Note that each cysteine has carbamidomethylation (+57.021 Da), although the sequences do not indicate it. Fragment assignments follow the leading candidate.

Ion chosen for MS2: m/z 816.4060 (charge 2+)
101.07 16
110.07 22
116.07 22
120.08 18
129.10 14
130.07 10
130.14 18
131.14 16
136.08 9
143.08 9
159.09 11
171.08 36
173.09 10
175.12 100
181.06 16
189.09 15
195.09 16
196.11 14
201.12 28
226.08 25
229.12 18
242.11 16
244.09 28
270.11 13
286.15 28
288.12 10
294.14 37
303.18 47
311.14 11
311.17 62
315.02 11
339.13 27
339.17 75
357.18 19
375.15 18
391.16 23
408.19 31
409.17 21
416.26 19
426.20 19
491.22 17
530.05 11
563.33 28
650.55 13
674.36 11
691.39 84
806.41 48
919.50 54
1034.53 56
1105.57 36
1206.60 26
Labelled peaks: 175.12 y1 +R | 303.18 y2 +Q | 416.26 y3 +L | 563.33 y4 +F | 691.39 y5 +Q | 806.41 y6 +D | 919.50 y7 +I | 1034.53 y8 +D | 1105.57 y9 +A | 1206.60 y10 +T | 226.08 b2 +(-17.03)-QN | 339.17 b3 +L | 426.20 b4 +S | 286.15 y2-17 | 674.36 y5-17 | 408.19 b4-18 | 409.17 b4-17 | 311.17 a3 | 171.08 internal ST-18 | 173.09 internal TA | 189.09 internal ST | 201.12 internal LS | 229.12 internal DI | 244.09 internal DQ | 270.11 internal TAD-18 | 288.12 internal TAD | 357.18 internal IDQ | 375.15 internal STAD | 391.16 internal DQF | 101.07 Q immonium | 120.08 F immonium
Rank 1: (-17.03)-QNLSTADIDQFLQR (99%)
PTMs: cyclisation to pyroglutamate on the N-terminus
Formula: C70H110N20O25
Theoretical neutral mass: 1630.7951 Da
Share of listed intensity explained: 76%
Bond coverage: 12 of 13
From protein: Tegument antigen (CSKR_100328, A0A8T1MJ17)

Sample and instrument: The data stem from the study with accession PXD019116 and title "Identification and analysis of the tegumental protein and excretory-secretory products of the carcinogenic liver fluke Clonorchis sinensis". The study's record names Rattus norvegicus and Clonorchis sinensis. Proteins in urea lysis buffer were acetone precipitated, reduced, alkylated and trypsin digested, then desalted on Strata X SPE. NanoLC (EASY-nLC 1000, C18) coupled to an LTQ Orbitrap Elite, data-dependent top-20 HCD. Conditions of this sample: time: adult stage. The enzyme used for digestion was trypsin. Instrument of acquisition: LTQ Orbitrap Elite.